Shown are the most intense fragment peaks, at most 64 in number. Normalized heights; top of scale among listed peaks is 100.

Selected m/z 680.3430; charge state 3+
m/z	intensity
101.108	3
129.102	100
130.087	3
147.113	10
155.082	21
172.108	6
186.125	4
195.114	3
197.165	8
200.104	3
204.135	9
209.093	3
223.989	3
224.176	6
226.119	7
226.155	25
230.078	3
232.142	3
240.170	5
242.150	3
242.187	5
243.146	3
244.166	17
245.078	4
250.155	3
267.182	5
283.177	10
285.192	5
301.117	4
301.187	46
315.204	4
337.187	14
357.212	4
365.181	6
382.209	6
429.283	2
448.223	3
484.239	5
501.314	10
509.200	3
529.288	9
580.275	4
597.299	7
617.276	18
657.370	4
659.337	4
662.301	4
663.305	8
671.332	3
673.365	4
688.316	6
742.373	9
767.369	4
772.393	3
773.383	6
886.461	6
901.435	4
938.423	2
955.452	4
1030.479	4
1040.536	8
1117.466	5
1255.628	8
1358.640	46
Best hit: [+43.0058]-KLNDAQAPKEEDNNKPGK
ID confidence: 0.85
Elemental formula: C84H139N27O32
Monoisotopic mass: 2038.0079 Da
Error: -0.4 ppm
Matched intensity: 43%
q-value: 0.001
Protein match: Immunoglobulin G-binding protein A (spa, P38507)
Position in protein: 319-336
Taxon: Staphylococcus aureus
Measured neutral mass: 2038.007 Da
Identified fragments:
immonium K 101.11
y1-H2O+ 129.10
y1-NH3+ 130.09
y1+ 147.11
b1+ 172.11
y2-H2O+ 186.13
y2+ 204.14
b2-H2O+ 267.18
y3-H2O+ 283.18
b2+ 285.19
int NDA 301.12
y3+ 301.19
b3-NH3+ 382.21
y4+ 429.28
int PKEE 484.24
y6+ 657.37
b7-NH3+ 767.37
y7+ 772.39
y8+ 901.44
y9+ 1030.48
y11+ 1255.63

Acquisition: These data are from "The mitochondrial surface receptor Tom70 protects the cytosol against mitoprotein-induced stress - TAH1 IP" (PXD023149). Sampled organism(s): Saccharomyces cerevisiae. The sample: material: cell lysate; extract: GFP-Trap immunoprecipitate. The peptides come from proteins digested with trypsin. For these measurements the instrument was Q Exactive HF. The software merged each recognised isotope cluster into one peak at charge 1.